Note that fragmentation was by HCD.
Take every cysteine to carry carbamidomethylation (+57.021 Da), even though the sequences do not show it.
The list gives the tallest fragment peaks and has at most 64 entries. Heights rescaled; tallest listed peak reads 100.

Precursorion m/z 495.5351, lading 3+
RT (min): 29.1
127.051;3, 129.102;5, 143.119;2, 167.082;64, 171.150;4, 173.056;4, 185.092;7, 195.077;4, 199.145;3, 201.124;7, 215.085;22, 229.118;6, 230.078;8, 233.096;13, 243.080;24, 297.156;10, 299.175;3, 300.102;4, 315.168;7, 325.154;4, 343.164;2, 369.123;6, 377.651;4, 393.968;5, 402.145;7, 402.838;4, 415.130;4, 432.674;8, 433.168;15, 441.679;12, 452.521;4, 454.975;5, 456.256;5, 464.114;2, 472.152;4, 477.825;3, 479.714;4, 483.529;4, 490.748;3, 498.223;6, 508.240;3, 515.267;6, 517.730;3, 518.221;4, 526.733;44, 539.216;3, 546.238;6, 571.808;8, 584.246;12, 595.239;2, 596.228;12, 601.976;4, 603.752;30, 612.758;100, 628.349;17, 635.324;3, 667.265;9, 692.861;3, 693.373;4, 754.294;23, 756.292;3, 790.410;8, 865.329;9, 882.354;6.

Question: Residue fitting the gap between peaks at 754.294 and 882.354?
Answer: It works out to 128.060, which fits glutamine (Q) (residue mass 128.059).

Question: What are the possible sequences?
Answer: EMGDGLQSAGHHMD - confident, 99%

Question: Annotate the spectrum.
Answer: 402.145 (y3), 596.228 (y5), 667.265 (y6), 754.294 (y7), 377.651 (y7++), 882.354 (y8), 441.679 (y8++), 498.223 (y9++), 526.733 (y10++), 584.246 (y11++), 612.758 (y12++), 452.521 (y13+++), 865.329 (y8-NH3), 432.674 (y8-H2O++), 433.168 (y8-NH3++), 517.730 (y10-H2O++), 518.221 (y10-NH3++), 603.752 (y12-H2O++), 243.080 (b2-H2O), 300.102 (b3-H2O), 415.130 (b4-H2O), 472.152 (b5-H2O), 233.096 (a2), 173.056 (internal-GD), 230.078 (internal-GDG), 343.164 (internal-GDGL)